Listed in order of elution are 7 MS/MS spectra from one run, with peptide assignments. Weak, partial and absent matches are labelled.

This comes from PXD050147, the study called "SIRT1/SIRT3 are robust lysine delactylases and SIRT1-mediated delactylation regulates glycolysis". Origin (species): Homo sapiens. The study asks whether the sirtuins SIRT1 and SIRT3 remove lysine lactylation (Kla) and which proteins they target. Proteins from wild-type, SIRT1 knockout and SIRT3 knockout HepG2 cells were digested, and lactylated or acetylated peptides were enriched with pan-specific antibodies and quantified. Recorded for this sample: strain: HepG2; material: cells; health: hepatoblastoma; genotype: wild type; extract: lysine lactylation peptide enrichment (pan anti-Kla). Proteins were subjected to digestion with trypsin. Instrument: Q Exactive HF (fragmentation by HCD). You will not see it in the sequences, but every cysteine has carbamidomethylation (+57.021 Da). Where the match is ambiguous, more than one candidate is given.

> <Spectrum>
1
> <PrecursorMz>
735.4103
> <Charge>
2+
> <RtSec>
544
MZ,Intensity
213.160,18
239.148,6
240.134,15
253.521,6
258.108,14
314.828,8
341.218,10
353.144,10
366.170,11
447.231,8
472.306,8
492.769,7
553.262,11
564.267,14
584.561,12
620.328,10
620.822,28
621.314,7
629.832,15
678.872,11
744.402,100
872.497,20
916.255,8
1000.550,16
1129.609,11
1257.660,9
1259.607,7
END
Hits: {"LVQEQKPK[Lactyl]GSQR": "good"}
Peaks accounted for: 447.231 is y4 | 744.402 is y6 | 872.497 is y7 | 1000.550 is y8 | 1129.609 is y9 | 1257.660 is y10 | 678.872 is y11++ | 213.160 is b2 | 341.218 is b3 | 620.328 is y10-H2O++ | 620.822 is y10-NH3++ | 258.108 is QE internal

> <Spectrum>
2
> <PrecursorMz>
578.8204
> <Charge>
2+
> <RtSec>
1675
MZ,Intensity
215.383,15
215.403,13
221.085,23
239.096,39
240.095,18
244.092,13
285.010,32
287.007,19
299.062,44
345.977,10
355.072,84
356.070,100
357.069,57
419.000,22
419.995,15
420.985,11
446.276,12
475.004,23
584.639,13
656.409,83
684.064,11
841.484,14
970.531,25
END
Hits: {"SVENAPLAK[Lactyl]R": "tentative"}
Peaks accounted for: 446.276 is y3 | 656.409 is y5 | 841.484 is y7 | 970.531 is y8

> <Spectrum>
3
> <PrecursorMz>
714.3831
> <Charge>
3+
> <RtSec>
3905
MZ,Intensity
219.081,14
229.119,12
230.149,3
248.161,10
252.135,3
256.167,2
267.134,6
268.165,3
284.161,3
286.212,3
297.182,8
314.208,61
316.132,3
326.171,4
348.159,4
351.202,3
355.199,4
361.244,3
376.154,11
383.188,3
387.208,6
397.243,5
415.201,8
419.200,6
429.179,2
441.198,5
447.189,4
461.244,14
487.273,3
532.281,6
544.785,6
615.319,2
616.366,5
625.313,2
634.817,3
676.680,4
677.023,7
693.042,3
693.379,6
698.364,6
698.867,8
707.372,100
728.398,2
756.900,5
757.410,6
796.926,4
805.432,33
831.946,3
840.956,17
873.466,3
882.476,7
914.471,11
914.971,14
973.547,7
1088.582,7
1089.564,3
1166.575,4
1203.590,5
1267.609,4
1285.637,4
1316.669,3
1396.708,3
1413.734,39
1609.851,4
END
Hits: {"LK[Lactyl]M[Oxidation]APVPLDDSNRPASLTK": "good"}
Peaks accounted for: 248.161 is y2 | 361.244 is y3 | 616.366 is y6 | 973.547 is y9 | 487.273 is y9++ | 1088.582 is y10 | 544.785 is y10++ | 1203.590 is y11 | 1316.669 is y12 | 1413.734 is y13 | 707.372 is y13++ | 756.900 is y14++ | 1609.851 is y15 | 805.432 is y15++ | 840.956 is y16++ | 914.471 is y17++ | 314.208 is b2 | 461.244 is b3 | 532.281 is b4 | 728.398 is b6 | 230.149 is y2-H2O | 1396.708 is y13-NH3 | 698.364 is y13-H2O++ | 698.867 is y13-NH3++ | 796.926 is y15-NH3++ | 831.946 is y16-H2O++ | 297.182 is b2-NH3 | 397.243 is b3-CH4SO | 286.212 is a2 | 219.081 is M[Oxidation]A internal | 229.119 is LD internal | 268.165 is APV internal | 316.132 is M[Oxidation]AP internal | 326.171 is PLD internal | 348.159 is K[Lactyl]M[Oxidation] internal | 415.201 is M[Oxidation]APV internal | 441.198 is PLDD internal | 914.971 is y17++ isotope

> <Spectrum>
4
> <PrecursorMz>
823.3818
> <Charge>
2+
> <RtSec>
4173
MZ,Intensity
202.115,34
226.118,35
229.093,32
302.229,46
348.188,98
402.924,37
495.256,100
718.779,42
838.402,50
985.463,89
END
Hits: {"GGNGSSK[Lactyl]FDEVFSNK via the M+1 peak": "tentative"}
Peaks accounted for: 348.188 is y3 | 495.256 is y4 | 838.402 is y7 | 985.463 is y8 | 229.093 is b3

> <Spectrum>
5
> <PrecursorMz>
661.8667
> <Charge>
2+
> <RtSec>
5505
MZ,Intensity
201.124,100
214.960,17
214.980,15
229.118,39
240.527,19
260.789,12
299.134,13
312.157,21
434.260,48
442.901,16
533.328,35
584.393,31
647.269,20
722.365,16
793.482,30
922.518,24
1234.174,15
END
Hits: {"DITAEFLVK[Lactyl]SK": "good"}
Peaks accounted for: 434.260 is y3 | 533.328 is y4 | 793.482 is y6 | 922.518 is y7 | 229.118 is b2 | 312.157 is b3-H2O | 201.124 is a2

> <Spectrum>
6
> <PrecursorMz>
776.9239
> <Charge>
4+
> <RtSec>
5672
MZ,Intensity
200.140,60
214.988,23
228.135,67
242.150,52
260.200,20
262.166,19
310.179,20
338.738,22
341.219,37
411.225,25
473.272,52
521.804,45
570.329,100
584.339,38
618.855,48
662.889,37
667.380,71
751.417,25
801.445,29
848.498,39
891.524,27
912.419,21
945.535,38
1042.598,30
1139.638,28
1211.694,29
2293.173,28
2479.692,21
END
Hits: {"LGAAK[Lactyl]GALHPGCFAPLHPPPPPPPPPAELK via the M+1 peak": "tentative"}
Peaks accounted for: 260.200 is y2 | 848.498 is y8 | 945.535 is y9 | 473.272 is y9++ | 1042.598 is y10 | 521.804 is y10++ | 1139.638 is y11 | 618.855 is y12++ | 667.380 is y13++ | 242.150 is b3 | 570.329 is b6 | 411.225 is PAEL internal

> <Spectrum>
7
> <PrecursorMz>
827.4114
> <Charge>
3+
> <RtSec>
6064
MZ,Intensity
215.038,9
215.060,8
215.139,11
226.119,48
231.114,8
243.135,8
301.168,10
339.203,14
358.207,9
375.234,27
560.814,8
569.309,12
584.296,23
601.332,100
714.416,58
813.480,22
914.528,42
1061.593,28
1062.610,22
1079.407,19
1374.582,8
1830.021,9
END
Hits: {"IEEAM[Oxidation]DGSETPQLFTVLPEK[Lactyl]R via the M+2 peak": "tentative"}
Peaks accounted for: 375.234 is y2 | 601.332 is y4 | 301.168 is y4++ | 714.416 is y5 | 813.480 is y6 | 914.528 is y7 | 1061.593 is y8 | 243.135 is b2 | 1079.407 is b10 | 358.207 is y2-NH3 | 584.296 is y4-NH3 | 215.139 is a2 | 226.119 is PQ internal | 339.203 is PQL internal